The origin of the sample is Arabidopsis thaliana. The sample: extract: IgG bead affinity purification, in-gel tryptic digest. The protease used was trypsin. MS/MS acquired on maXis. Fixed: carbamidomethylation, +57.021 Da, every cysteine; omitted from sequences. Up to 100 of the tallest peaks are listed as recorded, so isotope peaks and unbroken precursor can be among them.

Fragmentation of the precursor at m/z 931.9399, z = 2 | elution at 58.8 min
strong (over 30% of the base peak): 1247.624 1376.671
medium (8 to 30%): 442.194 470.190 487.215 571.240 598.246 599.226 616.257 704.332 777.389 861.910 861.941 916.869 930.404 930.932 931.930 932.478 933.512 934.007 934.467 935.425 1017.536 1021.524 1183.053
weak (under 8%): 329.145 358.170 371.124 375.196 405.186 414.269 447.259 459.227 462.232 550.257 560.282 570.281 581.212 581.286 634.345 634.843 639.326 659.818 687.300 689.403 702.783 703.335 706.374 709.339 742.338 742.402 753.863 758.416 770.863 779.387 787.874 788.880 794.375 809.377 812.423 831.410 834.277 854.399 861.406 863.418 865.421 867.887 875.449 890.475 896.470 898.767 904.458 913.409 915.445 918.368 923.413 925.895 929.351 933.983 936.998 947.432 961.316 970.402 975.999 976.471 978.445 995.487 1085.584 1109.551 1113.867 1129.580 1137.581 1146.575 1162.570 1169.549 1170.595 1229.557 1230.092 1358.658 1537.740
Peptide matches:
  GTDNVEPEFADLLEASR: highly likely, 90%
Modified residues: none; Molecular formula: C79H123N21O31; Calculated mass: 1861.8694 Da; Intensity explained: 30%; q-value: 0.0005; Protein: Sugar transport protein 13 (STP13, Q94AZ2); Protein positions: 248-264; Protein's organism: Arabidopsis thaliana; Observed mass: 1861.865 Da
Peaks accounted for: DNV internal = 329.15 | b4-NH3 = 371.12 | y4 = 462.23 | b5-NH3 = 470.19 | b5 = 487.22 | b6-H2O = 598.25 | b6-NH3 = 599.23 | b6 = 616.26 | y9 = 1021.52 | y11 = 1247.62 | y12-H2O = 1358.66 | y12 = 1376.67